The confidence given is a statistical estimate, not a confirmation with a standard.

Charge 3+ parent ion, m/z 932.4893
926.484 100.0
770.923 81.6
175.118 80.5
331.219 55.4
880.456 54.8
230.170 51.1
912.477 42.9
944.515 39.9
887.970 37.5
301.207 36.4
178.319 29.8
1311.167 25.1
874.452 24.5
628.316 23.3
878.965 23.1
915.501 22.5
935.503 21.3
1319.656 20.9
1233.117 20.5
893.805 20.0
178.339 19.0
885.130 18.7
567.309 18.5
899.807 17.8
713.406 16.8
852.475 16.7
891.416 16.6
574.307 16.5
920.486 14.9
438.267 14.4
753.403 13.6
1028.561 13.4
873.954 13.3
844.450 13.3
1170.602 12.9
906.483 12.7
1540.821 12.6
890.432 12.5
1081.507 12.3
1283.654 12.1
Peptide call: (tmt)-AHESVVK(tmt)SEDFSLPAYMDRR
Estimated confidence: very high, 99%
Bonds covered: 13 of 19; Protein match: Cytochrome c oxidase subunit 4 isoform 1, mitochondrial (COX4I1, P13073); Residues: 23-42; Organism: Homo sapiens; Residues the ladder does not order: S4-V5, K7-E9, P14-A15, Y16-D18
Matched peaks:
precursor-H2O^3 926.484
b10^2 770.923
y1 175.118
y2 331.219
intact tag 230.170
b13^2 944.515
b12^2 887.970
b1 301.207
b19^2 1311.167
y10^2 628.316
b12-H2O^2 878.965
b13-H2O^2 935.503
b18^2 1233.117
b3 567.309
b9^2 713.406
b6 852.475
y7-NH3 891.416
b2 438.267
b5 753.403
b15^2 1028.561
b11^2 844.450
y18-H2O^2 1170.602
b10 1540.821
y7-H2O 890.432

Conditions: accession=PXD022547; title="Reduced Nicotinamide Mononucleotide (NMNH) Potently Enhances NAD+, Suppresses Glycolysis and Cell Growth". The sample analysed here came from Homo sapiens. The sample: material: cultured cells. Proteolysis was carried out with trypsin. Tandem mass spectra were obtained on Orbitrap Fusion Lumos by means of HCD fragmentation.